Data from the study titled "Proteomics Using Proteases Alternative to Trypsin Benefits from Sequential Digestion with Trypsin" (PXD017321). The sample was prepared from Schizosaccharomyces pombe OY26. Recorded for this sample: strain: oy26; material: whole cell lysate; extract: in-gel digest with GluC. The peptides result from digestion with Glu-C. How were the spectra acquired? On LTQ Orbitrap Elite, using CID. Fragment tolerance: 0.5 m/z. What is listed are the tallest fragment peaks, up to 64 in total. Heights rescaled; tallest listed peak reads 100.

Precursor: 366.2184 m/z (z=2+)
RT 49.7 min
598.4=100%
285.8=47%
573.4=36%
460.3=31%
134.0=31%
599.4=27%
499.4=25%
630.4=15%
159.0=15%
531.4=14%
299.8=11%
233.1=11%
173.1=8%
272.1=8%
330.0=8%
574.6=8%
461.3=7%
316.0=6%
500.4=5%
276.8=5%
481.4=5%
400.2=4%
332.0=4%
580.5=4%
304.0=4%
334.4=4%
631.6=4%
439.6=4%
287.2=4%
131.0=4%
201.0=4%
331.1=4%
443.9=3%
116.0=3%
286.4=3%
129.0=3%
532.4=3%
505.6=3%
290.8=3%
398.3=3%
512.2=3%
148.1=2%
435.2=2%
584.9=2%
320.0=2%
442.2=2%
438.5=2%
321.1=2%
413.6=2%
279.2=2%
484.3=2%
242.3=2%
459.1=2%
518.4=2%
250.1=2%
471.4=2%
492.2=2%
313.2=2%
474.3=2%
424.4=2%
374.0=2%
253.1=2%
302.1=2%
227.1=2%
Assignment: GTIKVVD
Reliability: medium
Also possible: TGIKVVD (very low)
The evidence is split between these peptides.
Annotation (first sequence):
134.0: y1
233.1: y2
332.0: y3
460.3: y4
573.4: y5
159.0: b2
272.1: b3
400.2: b4
499.4: b5
598.4: b6
299.8: b6(2+)
116.0: y1-H2O
442.2: y4-H2O
481.4: b5-H2O
131.0: a2
461.3: y4 M+1
500.4: b5 M+1
574.6: y5 M+1
599.4: b6 M+1